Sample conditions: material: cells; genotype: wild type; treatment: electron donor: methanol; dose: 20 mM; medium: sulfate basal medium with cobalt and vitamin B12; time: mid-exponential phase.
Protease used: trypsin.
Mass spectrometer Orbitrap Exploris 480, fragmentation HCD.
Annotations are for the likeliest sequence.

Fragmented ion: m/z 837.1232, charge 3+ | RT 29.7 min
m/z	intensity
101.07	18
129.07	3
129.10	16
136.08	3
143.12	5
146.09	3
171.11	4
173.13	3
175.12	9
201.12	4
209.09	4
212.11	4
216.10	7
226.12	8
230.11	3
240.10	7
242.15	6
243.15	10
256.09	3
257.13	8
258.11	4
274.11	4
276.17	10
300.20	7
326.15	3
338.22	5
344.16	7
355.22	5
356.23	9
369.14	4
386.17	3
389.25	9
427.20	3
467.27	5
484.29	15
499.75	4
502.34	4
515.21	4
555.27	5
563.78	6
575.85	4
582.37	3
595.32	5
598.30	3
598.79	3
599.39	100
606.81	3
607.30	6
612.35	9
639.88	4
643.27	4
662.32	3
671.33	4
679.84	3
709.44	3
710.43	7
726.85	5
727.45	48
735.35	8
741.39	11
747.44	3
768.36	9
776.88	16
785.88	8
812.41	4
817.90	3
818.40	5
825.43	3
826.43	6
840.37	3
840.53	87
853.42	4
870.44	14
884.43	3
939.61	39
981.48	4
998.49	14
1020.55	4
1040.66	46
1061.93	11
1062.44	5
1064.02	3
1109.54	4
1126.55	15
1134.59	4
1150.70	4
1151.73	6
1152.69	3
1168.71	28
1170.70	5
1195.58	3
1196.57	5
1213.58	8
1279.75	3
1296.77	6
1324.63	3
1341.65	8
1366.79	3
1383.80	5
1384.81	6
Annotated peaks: 175.12 y1 +R, 276.17 y2 +T, 389.25 y3 +L, 502.34 y4 +L, 599.39 y5 +P, 300.20 y5 2+, 727.45 y6 +Q, 840.53 y7 +L, 939.61 y8 +V, 1040.66 y9 +T, 1168.71 y10 +Q, 1296.77 y11 +Q, 1383.80 y12 +S, 243.15 b2 +NK, 356.23 b3 +L, 484.29 b4 +Q, 612.35 b5 +Q, 741.39 b6 +E, 870.44 b7 +E, 998.49 b8 +Q, 499.75 b8 2+, 1126.55 b9 +Q, 563.78 b9 2+, 1213.58 b10 +S, 607.30 b10 2+, 1341.65 b11 +Q, 671.33 b11 2+, 735.35 b12 2+ +Q, 785.88 b13 2+ +T, 582.37 y5-NH3, 709.44 y6-H2O, 710.43 y6-NH3, 355.22 y6-H2O 2+, 1150.70 y10-H2O, 575.85 y10-H2O 2+, 1279.75 y11-NH3, 639.88 y11-H2O 2+, 226.12 b2-NH3, 338.22 b3-H2O, 467.27 b4-NH3, 595.32 b5-NH3, 981.48 b8-NH3, 1109.54 b9-NH3, 555.27 b9-NH3 2+, 1195.58 b10-H2O, 1196.57 b10-NH3, 598.30 b10-H2O 2+, 598.79 b10-NH3 2+, 1324.63 b11-NH3, 662.32 b11-H2O 2+, 726.85 b12-NH3 2+, 776.88 b13-H2O 2+, 173.13 int TV-CO, 201.12 int TV, 212.11 int QT-H2O, 216.10 int QS, 230.11 int QT, 240.10 int QE-H2O, 242.15 int LQ, 257.13 int QQ, 258.11 int QE, 326.15 int QQS-H2O, 344.16 int QQS, 386.17 int QQE, 515.21 int QQEE, 101.07 imm. Q, 1384.81 y12 M+1
Suggested sequence: NKLQQEEQQSQQTVLQPLLTR
Confidence in the match: confident
Chemical formula: C106H181N33O37 | Precursor mass error: +7.2 ppm | Protein: Molecular chaperone Skp (C3Y92_03375, A0A4P6HIT8)